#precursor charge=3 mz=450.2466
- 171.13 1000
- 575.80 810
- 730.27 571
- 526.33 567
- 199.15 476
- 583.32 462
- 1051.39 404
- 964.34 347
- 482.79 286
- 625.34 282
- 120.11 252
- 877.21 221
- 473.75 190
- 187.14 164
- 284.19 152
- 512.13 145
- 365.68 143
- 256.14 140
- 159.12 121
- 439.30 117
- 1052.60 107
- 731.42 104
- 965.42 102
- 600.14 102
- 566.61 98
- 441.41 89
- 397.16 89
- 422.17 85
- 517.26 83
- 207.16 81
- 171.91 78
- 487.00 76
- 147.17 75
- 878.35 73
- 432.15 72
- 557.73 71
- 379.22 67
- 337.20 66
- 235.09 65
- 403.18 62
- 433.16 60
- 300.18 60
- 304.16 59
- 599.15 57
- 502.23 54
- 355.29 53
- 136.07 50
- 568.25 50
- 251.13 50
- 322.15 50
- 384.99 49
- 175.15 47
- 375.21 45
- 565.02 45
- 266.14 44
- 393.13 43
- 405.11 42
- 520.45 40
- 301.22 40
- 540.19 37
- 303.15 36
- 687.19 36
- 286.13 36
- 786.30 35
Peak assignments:
147.17 → y(1)
284.19 → y(2)
397.16 → y(3)
512.13 → y(4)
583.32 → y(5)
730.27 → y(6)
365.68 → y(6)^2
877.21 → y(7)
439.30 → y(7)^2
964.34 → y(8)
482.79 → y(8)^2
1051.39 → y(9)
526.33 → y(9)^2
575.80 → y(10)^2
625.34 → y(11)^2
384.99 → b(4)
266.14 → y(2)-H2O
379.22 → y(3)-H2O
473.75 → y(8)-H2O^2
517.26 → y(9)-H2O^2
171.13 → a(2)
199.15 → b(2) or y(3)^2
120.11 → imm(F)
731.42 → y(6) 13C
878.35 → y(7) 13C
965.42 → y(8) 13C
Putative peptide: VVVSSFFADIHK
Posterior probability: 99%
Close rivals: none close
Mods: none; Elemental formula: C64H97N15O17; Calculated mass: 1347.7187 Da; Precursor error: -0.5 ppm; Share of listed intensity explained: 74%; Residues whose order the peaks leave open: none

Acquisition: Proteolysis was carried out with trypsin. Peptides were fragmented with HCD and the spectra were recorded on Orbitrap Fusion Lumos. MS2 resolution: low (0.5 m/z tolerance).